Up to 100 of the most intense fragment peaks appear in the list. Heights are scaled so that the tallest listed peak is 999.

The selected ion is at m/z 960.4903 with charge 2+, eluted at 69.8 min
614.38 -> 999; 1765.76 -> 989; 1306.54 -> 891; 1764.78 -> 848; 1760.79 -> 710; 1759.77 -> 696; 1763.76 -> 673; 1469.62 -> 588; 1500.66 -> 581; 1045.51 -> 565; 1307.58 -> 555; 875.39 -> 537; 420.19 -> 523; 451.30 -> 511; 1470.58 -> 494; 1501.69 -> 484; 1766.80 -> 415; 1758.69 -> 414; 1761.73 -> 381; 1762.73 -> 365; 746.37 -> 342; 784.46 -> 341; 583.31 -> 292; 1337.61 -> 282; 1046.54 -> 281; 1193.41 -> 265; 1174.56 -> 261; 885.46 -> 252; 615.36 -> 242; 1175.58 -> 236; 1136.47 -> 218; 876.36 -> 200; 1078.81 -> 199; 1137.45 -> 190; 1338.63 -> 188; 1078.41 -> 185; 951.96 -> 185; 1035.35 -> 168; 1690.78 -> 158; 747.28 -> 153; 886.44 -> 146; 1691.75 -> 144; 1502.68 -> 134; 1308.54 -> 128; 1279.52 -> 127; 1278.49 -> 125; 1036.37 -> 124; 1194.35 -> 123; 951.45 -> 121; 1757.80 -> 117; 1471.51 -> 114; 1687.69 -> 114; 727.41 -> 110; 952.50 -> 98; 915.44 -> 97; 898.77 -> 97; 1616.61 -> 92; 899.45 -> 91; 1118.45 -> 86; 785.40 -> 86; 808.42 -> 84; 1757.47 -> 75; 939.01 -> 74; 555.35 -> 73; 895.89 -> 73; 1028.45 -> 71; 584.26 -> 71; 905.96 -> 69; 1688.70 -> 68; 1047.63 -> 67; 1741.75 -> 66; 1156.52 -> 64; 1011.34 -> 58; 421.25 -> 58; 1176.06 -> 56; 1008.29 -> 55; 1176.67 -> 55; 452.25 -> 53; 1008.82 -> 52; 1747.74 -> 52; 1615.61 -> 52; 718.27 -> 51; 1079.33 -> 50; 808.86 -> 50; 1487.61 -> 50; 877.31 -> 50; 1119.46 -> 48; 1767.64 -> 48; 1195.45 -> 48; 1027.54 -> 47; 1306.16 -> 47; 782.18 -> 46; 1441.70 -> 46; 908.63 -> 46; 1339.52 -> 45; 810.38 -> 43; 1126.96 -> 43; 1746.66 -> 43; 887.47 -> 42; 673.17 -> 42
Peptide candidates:
#1 (tmtpro)-DYYEC(cam)TGIYK(tmtpro): 99%
Precursor error: +1.5 ppm; Matched intensity: 56%; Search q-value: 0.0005; Stretches of unproven order: none
Labelled peaks: b1 at 420.19; b1 isotope at 421.25; y1 at 451.30; y1 isotope at 452.25; a2 at 555.35; b2 at 583.31; b2 isotope at 584.26; y2 at 614.38; y2 isotope at 615.36; a3 at 718.27; y3 at 727.41; b3 at 746.37; b3 isotope at 747.28; y4 at 784.46; y4 isotope at 785.40; b4 at 875.39; b4 isotope at 876.36; y5 at 885.46; y5 isotope at 886.44; precursor-H2O++ at 951.45; y6-H2O at 1027.54; y6-NH3 at 1028.45; b5 at 1035.35; b5 isotope at 1036.37; y6 at 1045.51; y6 isotope at 1046.54; b6-H2O at 1118.45; b6 at 1136.47; b6 isotope at 1137.45; y7-H2O at 1156.52; y7 at 1174.56; y7 isotope at 1175.58; b7 at 1193.41; b7 isotope at 1194.35; b8 at 1306.54; b8 isotope at 1307.58; y8 at 1337.61; y8 isotope at 1338.63; a9 at 1441.70; b9 at 1469.62; b9 isotope at 1470.58; y9 at 1500.66; y9 isotope at 1501.69

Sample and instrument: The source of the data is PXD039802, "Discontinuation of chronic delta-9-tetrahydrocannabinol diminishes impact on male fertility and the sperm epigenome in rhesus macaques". In terms of species, the sample is from Macaca mulatta. Sample details: run type: fraction series; material: seminal fluid; mixed conditions: pre-THC, moderate THC, heavy THC and post-discontinuation samples plus pooled reference. Cleavage enzyme: trypsin. MS instrument: Orbitrap Fusion. The fragment scans are low resolution (about ±0.5 m/z).